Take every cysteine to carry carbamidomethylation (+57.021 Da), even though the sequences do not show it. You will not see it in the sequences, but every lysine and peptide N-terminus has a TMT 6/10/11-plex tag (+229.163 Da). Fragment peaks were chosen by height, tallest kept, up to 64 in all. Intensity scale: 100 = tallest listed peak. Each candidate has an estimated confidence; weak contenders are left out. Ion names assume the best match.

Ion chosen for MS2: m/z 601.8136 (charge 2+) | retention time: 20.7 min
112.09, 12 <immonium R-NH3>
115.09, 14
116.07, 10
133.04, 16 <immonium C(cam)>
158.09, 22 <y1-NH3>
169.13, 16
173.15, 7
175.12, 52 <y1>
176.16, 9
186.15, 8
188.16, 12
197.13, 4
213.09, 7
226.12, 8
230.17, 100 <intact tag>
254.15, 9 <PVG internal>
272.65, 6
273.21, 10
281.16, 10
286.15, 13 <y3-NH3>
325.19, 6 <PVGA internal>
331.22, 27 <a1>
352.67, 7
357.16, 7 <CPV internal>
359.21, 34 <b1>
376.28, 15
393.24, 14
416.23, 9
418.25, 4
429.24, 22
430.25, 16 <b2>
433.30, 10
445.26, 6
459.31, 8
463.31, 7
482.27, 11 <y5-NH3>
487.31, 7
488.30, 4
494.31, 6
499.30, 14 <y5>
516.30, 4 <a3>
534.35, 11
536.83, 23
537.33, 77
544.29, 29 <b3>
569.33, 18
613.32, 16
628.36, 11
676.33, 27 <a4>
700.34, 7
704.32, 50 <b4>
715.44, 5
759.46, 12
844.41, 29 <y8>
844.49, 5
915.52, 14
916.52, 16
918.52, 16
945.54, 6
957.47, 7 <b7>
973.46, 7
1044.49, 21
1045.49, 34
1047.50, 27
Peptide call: EANCPVGAR [near certain]
Formula: C46[13C]4H84N15[15N]O16S | Monoisotopic mass: 1201.6076 Da | Matched intensity: 46% | Backbone bonds with an ion: 6 of 8 | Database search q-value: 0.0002 | Organism: Mus musculus | Observed mass: 1201.613 Da

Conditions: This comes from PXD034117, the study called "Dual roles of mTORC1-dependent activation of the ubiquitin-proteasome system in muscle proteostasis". Species: Mus musculus. Experimental condition: material: skeletal muscle. Cleavage enzyme: trypsin. Data were collected on Q Exactive HF.